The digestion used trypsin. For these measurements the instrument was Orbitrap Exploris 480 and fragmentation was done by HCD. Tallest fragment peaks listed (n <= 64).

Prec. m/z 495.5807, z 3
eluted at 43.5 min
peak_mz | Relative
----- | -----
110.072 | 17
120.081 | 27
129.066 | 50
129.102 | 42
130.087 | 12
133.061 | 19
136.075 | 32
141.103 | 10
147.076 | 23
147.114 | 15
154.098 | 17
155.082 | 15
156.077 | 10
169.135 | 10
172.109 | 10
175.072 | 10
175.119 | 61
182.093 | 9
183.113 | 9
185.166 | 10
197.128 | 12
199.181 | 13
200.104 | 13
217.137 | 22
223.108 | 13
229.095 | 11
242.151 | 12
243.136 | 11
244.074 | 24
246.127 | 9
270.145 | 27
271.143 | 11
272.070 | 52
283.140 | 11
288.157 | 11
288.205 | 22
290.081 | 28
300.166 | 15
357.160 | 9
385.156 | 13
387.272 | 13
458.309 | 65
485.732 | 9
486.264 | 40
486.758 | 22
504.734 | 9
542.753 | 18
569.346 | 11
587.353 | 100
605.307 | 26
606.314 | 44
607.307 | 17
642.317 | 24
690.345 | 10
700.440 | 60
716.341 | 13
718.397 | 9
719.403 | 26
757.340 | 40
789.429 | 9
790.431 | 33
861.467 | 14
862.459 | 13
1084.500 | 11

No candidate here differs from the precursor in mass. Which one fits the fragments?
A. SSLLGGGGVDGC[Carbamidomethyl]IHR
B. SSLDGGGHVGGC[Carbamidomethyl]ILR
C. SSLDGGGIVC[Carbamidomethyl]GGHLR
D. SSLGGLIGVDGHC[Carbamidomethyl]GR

(A)
The number of matched b and y ions is 8 for A, 4 for B, 4 for C and 4 for D.

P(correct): 0.99
Peak labels:
ion	m/z
y(1)+	175.119
y(6)+	757.340
b(3)-H2O+	270.145
y(5)+	642.317
a(2)+	147.076
y(11)++	542.753
imm(H)	110.072
y(11)+	1084.500
b(3)+	288.157
y(14)-H2O++	690.345
b(2)+	175.072
y(9)++	485.732